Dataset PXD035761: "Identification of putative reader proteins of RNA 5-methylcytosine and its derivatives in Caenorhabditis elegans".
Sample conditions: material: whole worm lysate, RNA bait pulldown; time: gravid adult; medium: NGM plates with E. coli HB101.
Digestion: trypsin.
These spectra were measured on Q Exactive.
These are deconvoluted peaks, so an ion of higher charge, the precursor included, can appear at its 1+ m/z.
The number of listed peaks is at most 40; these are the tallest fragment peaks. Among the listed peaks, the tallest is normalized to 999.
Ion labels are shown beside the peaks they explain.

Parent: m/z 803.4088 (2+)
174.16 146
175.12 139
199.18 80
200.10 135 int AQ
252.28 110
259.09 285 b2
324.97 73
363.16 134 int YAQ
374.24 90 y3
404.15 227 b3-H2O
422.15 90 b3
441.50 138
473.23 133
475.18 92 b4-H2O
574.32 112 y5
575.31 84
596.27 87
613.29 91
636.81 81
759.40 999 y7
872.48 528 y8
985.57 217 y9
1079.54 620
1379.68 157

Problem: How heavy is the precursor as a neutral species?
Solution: It is 1604.803 Da, since (m/z − 1.00728) × 2 gives that value.

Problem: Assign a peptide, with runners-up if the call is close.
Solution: EEYAQLIGQAENIK (confident)